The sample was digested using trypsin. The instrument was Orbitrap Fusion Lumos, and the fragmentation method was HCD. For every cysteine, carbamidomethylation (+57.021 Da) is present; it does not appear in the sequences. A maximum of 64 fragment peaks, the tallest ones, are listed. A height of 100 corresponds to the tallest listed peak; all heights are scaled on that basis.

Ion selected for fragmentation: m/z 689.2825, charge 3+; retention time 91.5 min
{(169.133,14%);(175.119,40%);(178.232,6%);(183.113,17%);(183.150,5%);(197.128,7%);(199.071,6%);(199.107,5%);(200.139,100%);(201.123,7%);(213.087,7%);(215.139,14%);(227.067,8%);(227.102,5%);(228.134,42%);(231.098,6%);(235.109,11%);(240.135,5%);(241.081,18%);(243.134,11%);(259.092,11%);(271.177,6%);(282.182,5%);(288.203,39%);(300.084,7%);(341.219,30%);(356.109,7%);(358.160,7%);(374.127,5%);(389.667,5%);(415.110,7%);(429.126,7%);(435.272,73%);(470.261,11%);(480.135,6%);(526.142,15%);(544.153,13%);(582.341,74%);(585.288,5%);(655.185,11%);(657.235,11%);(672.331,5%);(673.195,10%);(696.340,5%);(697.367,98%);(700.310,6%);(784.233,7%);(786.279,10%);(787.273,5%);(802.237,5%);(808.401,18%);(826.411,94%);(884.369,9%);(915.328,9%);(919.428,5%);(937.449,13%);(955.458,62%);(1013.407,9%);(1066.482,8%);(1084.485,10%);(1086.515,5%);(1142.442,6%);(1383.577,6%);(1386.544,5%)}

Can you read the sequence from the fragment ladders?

With a charge of 3+, the precursor at m/z 689.2825 amounts to 2064.826 Da as a neutral molecule.

y series (read from the C-terminus; start 19.018, water plus a proton):
y1 175.119: +156.101 = R
y2 288.203: +113.084 = L/I
y3 435.272: +147.069 = F
y4 582.341: +147.069 = F
y5 697.367: +115.026 = D
y6 826.411: +129.044 = E
y7 955.458: +129.047 = E
y8 1084.485: +129.027 = E
From the final y ion to the whole peptide (MH+): 981.35 = residues left unassigned

b-ion series, N-terminus onward, starting at 1.007 (a proton):
b2 228.134: +227.127 = maybe A + R, or L/I + N, or Q + V; order not shown
b3 341.219: +113.085 = L/I
b4 470.261: +129.042 = E
b5 585.288: +115.027 = D
b6 700.310: +115.022 = D

From b 700.310, y 1084.485 and the neutral mass: 282.05 = residues left unassigned

Partial sequence: [gap 227.127]LEDD[gap 282.05]EEEDFFLR. I and L are not distinguished.

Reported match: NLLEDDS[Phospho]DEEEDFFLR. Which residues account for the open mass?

227.127 = NL (calculated 227.127)
282.05 = S[Phospho]D (calculated 282.025)
Peptide mass: 2064.820 Da (calculated).

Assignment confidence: very high
Peaks accounted for:
- y1 +R, 175.12
- y2 +L, 288.20
- y3 +F, 435.27
- y4 +F, 582.34
- y5 +D, 697.37
- y6 +E, 826.41
- y7 +E, 955.46
- y8 +E, 1084.49
- b2 +NL, 228.13
- b3 +L, 341.22
- b4 +E, 470.26
- b5 +D, 585.29
- b6 +D, 700.31
- y2-NH3, 271.18
- y6-H2O, 808.40
- y7-H2O, 937.45
- y8-H2O, 1066.48
- y11-H3PO4, 1383.58
- b8-H3PO4, 884.37
- b9-H3PO4, 1013.41
- b10-H3PO4, 1142.44
- a2, 200.14
- internal LE-CO, 215.14
- internal EE-CO, 231.10
- internal EE-H2O, 241.08
- internal LE, 243.13
- internal EE, 259.09
- internal LED, 358.16